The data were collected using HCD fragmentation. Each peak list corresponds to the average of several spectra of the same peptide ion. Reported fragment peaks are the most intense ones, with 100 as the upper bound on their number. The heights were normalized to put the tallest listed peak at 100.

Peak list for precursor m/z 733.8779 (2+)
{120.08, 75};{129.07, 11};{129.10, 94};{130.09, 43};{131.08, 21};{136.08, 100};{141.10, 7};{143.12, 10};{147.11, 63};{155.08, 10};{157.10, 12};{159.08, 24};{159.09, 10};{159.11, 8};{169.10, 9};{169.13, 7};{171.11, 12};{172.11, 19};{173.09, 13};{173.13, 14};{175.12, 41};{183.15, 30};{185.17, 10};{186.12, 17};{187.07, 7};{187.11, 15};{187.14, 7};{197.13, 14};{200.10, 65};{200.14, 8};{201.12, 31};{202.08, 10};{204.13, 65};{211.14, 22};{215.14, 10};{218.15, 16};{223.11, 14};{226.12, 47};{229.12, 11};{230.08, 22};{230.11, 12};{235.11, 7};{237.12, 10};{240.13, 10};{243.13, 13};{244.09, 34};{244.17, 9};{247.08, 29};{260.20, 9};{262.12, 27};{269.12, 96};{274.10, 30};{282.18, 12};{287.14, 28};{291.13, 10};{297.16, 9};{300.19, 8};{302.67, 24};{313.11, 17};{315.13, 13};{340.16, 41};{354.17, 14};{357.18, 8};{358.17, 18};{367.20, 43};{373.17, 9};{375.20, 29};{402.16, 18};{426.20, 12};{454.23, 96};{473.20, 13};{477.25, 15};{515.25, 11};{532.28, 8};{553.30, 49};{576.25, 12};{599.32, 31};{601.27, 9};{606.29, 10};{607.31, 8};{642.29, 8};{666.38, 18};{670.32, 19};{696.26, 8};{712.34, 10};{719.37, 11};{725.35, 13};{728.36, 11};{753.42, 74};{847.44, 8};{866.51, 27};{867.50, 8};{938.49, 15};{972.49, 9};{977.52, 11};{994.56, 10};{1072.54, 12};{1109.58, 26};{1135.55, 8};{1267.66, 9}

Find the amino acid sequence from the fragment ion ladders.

Neutral precursor mass: 1465.741 Da, from m/z 733.8779 at charge 2+.

y series, read from the C-terminus, beginning at water plus a proton (19.018):
y1 147.11: +128.09 = K
y2 204.13: +57.02 = G
y3 367.20: +163.07 = Y
y4 454.23: +87.03 = S
y5 553.30: +99.07 = V
y6 666.38: +113.08 = L/I
y7 753.42: +87.04 = S
y8 866.51: +113.09 = L/I
y9 994.56: +128.05 = Q
y10 1109.58: +115.02 = D
y12 1267.66: +158.08 = a gap, perhaps A + S, or G + T
The last y ion falls 199.09 short of MH+, which corresponds to a gap, perhaps A + Q

b fragments, read from the N-terminus, starting with one proton (1.007):
b2 200.10: +199.09 = a gap, perhaps A + Q
b3 287.14: +87.04 = S
b4 358.17: +71.03 = A
b5 473.20: +115.03 = D

From these steps alone: {199.09}SADQLSLVSYGK. Each L may be isoleucine.

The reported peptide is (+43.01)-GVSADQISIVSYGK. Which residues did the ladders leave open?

199.09: (+43.01)-GV, 199.096 by calculation
Total: 1465.741 Da calculated, 1465.741 Da from the precursor.

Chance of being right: 0.99
Peak annotations: y1-18 = 129.10; y1-17 = 130.09; int. SA-28 = 131.08; imm Y = 136.08; y1 = 147.11; int. SA = 159.08; a2 = 172.11; int. IS-28 = 173.13; y2-18 = 186.12; int. AD = 187.07; y2-17 = 187.11; b2 = 200.10; int. IS = 201.12; y2 = 204.13; int. DQ = 244.09; b3-18 = 269.12; int. SAD = 274.10; int. SIV-18 = 282.18; b3 = 287.14; int. SIV = 300.19; int. ADQ = 315.13; b4-18 = 340.16; int. DQI = 357.18; b4 = 358.17; y3 = 367.20; int. VSAD = 373.17; int. SADQ = 402.16; y4 = 454.23; b5 = 473.20; y5 = 553.30; y6 = 666.38; y7 = 753.42; y8 = 866.51; y8 13C = 867.50; y9 = 994.56; y10 = 1109.58; y12 = 1267.66